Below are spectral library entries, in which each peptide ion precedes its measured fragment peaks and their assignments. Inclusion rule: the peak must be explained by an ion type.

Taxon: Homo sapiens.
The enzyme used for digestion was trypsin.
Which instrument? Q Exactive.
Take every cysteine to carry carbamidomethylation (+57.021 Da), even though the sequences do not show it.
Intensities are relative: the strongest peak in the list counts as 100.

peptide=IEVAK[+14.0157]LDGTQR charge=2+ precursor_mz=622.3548
1243.700 100% <precursor>; 1001.575 20% <y(9)>; 461.247 9% <y(4)>; 243.134 8% <b(2)>; 689.352 7% <y(6)>;
1130.620 5% <y(10)>; 902.506 5% <y(8)>; 831.465 5% <y(7)>; 783.460 5% <b(7)>; 175.119 5% <y(1)>;
576.273 4% <y(5)>; 215.139 3% <a(2)>; 416.237 2% <y(7)++>; 342.203 1% <b(3)>
ID confidence: strong, 90%

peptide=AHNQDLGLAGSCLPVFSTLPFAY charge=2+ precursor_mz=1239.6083
497.237 100% <y(4)>; 1337.620 79% <b(13)>; 316.165 46% <PFA internal>; 1981.969 43% <b(19)>; 245.127 39% <PF internal>;
920.454 36% <b(9)>; 849.420 29% <b(8)>; 217.133 28% <PF-CO internal>; 1533.743 21% <b(15)>; 679.311 12% <b(6)>;
1064.502 12% <b(11)>; 610.324 11% <y(5)>; 197.128 9% <PV internal>; 1309.625 9% <a(13)>; 1680.803 8% <b(16)>;
1964.933 8% <b(19)-NH3>; 977.464 8% <b(10)>; 211.143 7% <LP internal>; 344.194 7% <PVF internal>; 1224.555 6% <b(12)>;
219.112 6% <FA internal>; 1319.623 6% <b(13)-H2O>; 242.149 5% <GLA internal>; 832.396 5% <b(8)-NH3>; 736.337 5% <b(7)>;
169.133 5% <PV-CO internal>; 1505.754 5% <a(15)>; 1141.572 4% <y(10)>; 1046.496 4% <b(11)-H2O>; 400.183 4% <y(3)>;
183.149 3% <LP-CO internal>
ID confidence: very strong, 99%

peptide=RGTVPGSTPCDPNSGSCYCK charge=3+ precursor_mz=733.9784
1072.417 100% <y(9)>; 756.397 92% <b(8)>; 1444.532 63% <y(12)>; 1128.505 58% <b(11)>; 414.245 38% <b(4)>;
1187.436 29% <y(10)>; 373.117 17% <PCD internal>; 774.289 12% <y(6)>; 386.250 11% <a(4)>; 568.321 11% <b(6)>;
307.142 7% <y(2)>; 738.393 7% <b(8)-H2O>; 637.338 6% <b(7)-H2O>; 212.102 6% <PN internal>; 258.145 5% <GTV internal>;
975.365 5% <y(8)>; 655.350 5% <b(7)>; 258.090 4% <PC internal>; 230.097 3% <PC-CO internal>; 299.132 2% <PNS internal>
ID confidence: very strong, 99%